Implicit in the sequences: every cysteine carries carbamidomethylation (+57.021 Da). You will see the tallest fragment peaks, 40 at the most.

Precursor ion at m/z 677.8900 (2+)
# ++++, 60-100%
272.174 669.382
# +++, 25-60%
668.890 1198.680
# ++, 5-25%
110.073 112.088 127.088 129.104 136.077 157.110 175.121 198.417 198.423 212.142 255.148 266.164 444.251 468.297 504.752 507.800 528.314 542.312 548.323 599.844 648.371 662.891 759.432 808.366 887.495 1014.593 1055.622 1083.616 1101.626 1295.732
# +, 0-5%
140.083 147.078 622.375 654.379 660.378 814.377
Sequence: RPSPLAHQPVPR
Probability: 99%
Modified residues: none
Calculated monoisotopic mass: 1353.7630 Da
Precursor mass error: +1.8 ppm
Neutral mass: 1353.765 Da
Residues whose order the peaks leave open: P4-A6, P9-V10
Peak annotations: y1 175.12 | y2 272.17 | y4 468.30 | y9 1014.59 | y9^2+ 507.80 | y10 1101.63 | y11 1198.68 | y11^2+ 599.84 | b6 622.38 | b7 759.43 | b8 887.50 | b8^2+ 444.25 | b10 1083.62 | b10^2+ 542.31 | y1-18 157.11 | y2-17 255.15 | a10 1055.62 | precursor-18^2+ 668.89 | precursor-17^2+ 669.38 | imm(H) 110.07 | imm(R-17) 112.09

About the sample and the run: The sample was sourced from Homo sapiens. The digest was prepared with trypsin. Fragmentation technique: HCD.